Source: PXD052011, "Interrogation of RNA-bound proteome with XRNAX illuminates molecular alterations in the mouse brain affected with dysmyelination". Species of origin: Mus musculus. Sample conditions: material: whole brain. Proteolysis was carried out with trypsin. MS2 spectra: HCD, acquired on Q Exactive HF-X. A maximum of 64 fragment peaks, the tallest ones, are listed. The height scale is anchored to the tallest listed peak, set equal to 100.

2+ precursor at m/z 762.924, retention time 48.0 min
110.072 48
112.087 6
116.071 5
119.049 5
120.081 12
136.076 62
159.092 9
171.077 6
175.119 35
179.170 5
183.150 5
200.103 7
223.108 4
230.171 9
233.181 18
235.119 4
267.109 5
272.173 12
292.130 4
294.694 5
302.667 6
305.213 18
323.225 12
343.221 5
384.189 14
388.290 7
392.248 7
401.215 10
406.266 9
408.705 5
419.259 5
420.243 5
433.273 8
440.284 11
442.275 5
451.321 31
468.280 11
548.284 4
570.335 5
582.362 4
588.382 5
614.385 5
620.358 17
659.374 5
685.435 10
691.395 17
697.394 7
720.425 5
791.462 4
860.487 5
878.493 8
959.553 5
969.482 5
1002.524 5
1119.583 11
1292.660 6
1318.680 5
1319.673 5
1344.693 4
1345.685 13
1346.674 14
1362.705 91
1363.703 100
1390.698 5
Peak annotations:
112.087: imm(R-NH3)
120.081: imm(F)
175.119: y1
305.213: tag ion
384.189: y3-NH3
401.215: y3
406.266: b1
548.284: y4
720.425: b4
791.462: b5
860.487: b6-H2O
878.493: b6
959.553: b7-H2O
1119.583: y10
Ranked matches: {"(+304.21)-TTNVASVFPER": "high, 99%"}
Theoretical neutral mass: 1523.8268 Da
Matched intensity: 18%
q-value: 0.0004
Taxon: Mus musculus
Order not fixed by the main ion series: T2-V4, P9-E10